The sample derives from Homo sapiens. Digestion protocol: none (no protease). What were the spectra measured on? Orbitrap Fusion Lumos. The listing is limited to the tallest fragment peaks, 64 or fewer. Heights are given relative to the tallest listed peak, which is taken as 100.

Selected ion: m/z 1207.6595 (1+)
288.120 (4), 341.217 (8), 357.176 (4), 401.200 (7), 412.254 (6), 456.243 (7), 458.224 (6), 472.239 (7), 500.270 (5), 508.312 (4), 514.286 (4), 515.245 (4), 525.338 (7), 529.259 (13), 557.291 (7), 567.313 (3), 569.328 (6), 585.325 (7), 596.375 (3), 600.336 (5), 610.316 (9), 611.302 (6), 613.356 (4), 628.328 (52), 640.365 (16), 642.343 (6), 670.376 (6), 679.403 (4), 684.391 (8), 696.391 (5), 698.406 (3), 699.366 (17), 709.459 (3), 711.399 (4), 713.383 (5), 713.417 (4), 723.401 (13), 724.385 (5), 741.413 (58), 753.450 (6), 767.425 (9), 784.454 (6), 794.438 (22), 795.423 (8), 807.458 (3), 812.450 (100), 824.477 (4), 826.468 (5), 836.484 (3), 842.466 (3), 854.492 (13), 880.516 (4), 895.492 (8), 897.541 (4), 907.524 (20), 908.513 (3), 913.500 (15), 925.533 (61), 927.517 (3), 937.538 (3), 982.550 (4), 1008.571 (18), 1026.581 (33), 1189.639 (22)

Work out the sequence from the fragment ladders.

At charge 1+, a precursor m/z of 1207.6595 gives a neutral mass of 1206.652 Da.

b series (read from the N-terminus; start 1.007, a proton):
b 288.120: +287.113 = a gap (could be T + W, in either order)
b 401.200: +113.080 = L/I
b 529.259: +128.059 = Q
b 628.328: +99.069 = V
b 741.413: +113.085 = L/I
b 812.450: +71.037 = A
b 925.533: +113.083 = L/I
b 1026.581: +101.048 = T
Subtracting water and the last b ion from MH+: 163.07 = Y

Result: <287.113>LQVLALTY, incomplete where a mass is shown. Leu and Ile weigh the same, so both are written L.

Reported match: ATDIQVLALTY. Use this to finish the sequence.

287.113 = ATD (calculated 287.112)
Calculated mass 1206.650 Da; observed 1206.652 Da.

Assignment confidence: near certain, 99%
Ion assignments: b3 at 288.120 | int(IQV) at 341.217 | int(DIQ) at 357.176 | b4 at 401.200 | int(QVLA) at 412.254 | int(DIQV) at 456.243 | int(TDIQ) at 458.224 | b5 at 529.259 | a6 at 600.336 | b6-H2O at 610.316 | b6-NH3 at 611.302 | b6 at 628.328 | y6 at 679.403 | a7 at 713.417 | b7-H2O at 723.401 | b7-NH3 at 724.385 | b7 at 741.413 | a8 at 784.454 | b8-H2O at 794.438 | b8-NH3 at 795.423 | y7 at 807.458 | b8 at 812.450 | a9 at 897.541 | b9-H2O at 907.524 | b9-NH3 at 908.513 | b9 at 925.533 | b10-H2O at 1008.571 | b10 at 1026.581 | precursor-H2O at 1189.639